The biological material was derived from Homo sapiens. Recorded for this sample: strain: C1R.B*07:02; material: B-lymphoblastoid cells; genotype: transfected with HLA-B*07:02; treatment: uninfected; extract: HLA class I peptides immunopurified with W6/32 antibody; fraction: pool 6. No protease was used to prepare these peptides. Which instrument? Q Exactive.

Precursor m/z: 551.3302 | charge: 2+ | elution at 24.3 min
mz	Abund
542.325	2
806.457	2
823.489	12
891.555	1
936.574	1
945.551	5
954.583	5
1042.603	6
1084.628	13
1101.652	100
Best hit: RPIRKGDIF
P(correct): 0.90
Chemical formula: C50H84N16O12; Precursor mass error: +0.3 ppm; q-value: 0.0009; Protein match: Transitional endoplasmic reticulum ATPase (VCP, P55072); Taxon: Homo sapiens; Observed mass: 1100.646 Da; Residues whose order the peaks leave open: P2-D7
Assigned peaks:
m/z 542.33: parent-H2O++
m/z 806.46: b7-NH3
m/z 823.49: b7
m/z 936.57: b8
m/z 945.55: y8
m/z 1101.65: parent